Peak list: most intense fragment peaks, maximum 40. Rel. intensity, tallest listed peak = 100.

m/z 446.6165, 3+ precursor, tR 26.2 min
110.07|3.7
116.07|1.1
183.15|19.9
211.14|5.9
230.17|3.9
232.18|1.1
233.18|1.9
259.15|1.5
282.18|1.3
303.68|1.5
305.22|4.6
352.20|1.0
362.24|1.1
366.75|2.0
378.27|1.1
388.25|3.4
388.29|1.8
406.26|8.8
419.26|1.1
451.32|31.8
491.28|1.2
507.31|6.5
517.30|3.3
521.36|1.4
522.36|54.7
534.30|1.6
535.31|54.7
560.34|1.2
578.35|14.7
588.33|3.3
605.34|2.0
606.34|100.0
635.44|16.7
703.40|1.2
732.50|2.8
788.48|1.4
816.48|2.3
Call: (+304.21)-TEAPLAK(+304.21)
Certainty: 99%
Runners-up: none in contention
Modifications: a TMTpro tag on the N-terminus and a TMTpro tag on K7
Elemental formula: C48[13C]14H106N10[15N]4O17
Calculated monoisotopic mass: 1336.8211 Da
Precursor mass error: +4.9 ppm
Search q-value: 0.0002
Precursor neutral mass: 1336.828 Da
Order not fixed by the main ion series: none
Annotated peaks: 451.32 (y1); 522.36 (y2); 635.44 (y3); 732.50 (y4); 366.75 (y4^2); 406.26 (b1); 535.31 (b2); 606.34 (b3); 703.40 (b4); 816.48 (b5); 517.30 (b2-18); 588.33 (b3-18); 378.27 (a1); 507.31 (a2); 578.35 (a3); 788.48 (a5); 183.15 (internal PL-28); 211.14 (internal PL); 282.18 (internal APL); 305.22 (cleaved tag)

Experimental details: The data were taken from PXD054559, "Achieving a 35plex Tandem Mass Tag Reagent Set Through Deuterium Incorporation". Species sampled: Homo sapiens. Sample details: material: cells. Enzymatic digestion was performed using trypsin. Precursors were fragmented using HCD.